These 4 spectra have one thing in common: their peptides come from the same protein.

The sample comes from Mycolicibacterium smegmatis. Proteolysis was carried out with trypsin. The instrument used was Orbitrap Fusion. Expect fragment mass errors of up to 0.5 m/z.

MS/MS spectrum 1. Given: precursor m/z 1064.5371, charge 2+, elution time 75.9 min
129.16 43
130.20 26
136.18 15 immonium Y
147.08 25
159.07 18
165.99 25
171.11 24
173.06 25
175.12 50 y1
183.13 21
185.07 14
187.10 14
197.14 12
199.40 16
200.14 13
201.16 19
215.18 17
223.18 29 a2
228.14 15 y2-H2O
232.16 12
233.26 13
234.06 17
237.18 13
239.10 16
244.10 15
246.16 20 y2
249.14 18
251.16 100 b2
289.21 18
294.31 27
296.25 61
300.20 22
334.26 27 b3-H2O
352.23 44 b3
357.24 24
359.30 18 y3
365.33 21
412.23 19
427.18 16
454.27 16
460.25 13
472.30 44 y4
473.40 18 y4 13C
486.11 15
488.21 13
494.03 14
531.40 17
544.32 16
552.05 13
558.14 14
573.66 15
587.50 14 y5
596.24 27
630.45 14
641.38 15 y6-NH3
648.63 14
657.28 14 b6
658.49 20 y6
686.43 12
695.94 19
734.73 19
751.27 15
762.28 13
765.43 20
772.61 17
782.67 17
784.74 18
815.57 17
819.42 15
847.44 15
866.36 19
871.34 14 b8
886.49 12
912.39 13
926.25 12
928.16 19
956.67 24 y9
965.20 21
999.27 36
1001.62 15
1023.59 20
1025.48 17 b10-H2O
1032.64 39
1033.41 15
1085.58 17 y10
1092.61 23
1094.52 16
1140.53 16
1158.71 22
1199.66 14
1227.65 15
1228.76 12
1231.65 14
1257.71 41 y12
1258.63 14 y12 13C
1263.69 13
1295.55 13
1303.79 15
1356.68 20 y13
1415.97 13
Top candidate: IHTYAADVGDEAQVADLLAR
Conf.: 0.99
Could also be: nothing close

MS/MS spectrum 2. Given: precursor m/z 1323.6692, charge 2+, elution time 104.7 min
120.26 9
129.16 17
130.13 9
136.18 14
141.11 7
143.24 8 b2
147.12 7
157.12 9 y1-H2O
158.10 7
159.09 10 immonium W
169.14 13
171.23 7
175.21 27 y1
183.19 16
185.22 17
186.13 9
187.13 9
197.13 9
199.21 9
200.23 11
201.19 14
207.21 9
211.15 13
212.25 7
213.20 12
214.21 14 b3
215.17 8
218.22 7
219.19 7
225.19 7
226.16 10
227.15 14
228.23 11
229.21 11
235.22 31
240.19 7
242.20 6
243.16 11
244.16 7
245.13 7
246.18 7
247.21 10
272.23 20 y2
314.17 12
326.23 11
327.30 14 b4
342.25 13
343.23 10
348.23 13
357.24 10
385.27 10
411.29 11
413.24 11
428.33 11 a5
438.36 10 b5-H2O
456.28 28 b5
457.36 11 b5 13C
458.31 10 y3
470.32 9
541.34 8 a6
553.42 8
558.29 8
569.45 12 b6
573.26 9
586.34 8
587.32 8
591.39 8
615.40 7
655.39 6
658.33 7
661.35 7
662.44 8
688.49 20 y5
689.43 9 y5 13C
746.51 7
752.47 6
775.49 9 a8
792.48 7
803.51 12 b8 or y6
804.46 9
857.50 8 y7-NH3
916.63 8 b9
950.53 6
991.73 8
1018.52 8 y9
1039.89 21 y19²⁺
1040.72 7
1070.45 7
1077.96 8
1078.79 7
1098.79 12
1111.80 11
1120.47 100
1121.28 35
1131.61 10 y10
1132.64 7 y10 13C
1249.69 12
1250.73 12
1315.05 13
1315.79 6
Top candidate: AAALELPHIWGGLADLSGADTEWPR
Conf.: 0.99
Could also be: nothing close

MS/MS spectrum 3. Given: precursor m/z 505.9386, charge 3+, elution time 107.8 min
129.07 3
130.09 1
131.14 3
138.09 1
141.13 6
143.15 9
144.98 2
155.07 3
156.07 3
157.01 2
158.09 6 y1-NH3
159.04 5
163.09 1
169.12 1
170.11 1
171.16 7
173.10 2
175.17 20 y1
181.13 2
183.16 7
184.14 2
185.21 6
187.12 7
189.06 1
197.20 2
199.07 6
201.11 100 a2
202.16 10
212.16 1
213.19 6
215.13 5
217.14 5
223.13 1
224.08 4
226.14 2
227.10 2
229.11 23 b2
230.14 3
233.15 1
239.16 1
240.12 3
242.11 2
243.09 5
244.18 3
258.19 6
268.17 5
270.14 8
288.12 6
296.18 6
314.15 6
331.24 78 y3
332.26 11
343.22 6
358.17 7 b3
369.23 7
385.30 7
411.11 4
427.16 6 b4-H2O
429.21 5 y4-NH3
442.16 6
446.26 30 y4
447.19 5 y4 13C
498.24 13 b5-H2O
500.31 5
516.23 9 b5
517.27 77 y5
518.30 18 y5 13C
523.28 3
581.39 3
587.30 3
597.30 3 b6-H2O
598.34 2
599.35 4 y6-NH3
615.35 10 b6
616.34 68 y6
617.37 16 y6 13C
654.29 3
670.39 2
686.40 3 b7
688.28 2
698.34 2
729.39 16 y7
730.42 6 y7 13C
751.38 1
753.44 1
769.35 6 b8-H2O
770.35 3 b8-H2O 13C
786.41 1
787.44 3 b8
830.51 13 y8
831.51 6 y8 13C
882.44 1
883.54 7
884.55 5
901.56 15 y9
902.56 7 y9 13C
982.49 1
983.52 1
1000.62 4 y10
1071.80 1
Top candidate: DLESAVATLVADGVR
Conf.: 0.99
Could also be: nothing close

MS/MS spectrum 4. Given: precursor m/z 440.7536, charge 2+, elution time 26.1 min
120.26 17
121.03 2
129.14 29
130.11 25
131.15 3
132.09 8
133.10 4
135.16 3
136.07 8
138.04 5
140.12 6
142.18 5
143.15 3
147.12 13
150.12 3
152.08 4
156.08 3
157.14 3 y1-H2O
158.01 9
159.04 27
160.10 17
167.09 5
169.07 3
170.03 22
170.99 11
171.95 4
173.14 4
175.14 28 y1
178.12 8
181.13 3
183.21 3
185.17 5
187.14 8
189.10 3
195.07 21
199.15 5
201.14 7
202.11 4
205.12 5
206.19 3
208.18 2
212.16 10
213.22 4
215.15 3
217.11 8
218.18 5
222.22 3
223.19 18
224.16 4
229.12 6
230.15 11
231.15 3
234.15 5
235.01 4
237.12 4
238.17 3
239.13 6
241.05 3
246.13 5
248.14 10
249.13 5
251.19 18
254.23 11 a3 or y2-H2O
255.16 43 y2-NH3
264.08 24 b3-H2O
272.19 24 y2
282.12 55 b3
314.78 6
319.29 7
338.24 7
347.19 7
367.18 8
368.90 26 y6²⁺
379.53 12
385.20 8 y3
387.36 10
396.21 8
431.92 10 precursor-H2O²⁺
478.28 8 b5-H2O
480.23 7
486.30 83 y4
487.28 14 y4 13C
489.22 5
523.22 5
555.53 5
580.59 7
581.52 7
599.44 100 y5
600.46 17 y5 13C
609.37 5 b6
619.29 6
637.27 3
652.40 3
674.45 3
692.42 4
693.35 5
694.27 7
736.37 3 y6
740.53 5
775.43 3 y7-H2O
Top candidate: SGHLTLPR
Conf.: 0.99
Could also be: nothing close

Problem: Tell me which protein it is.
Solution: Polyketide synthase (pks, Q3L885).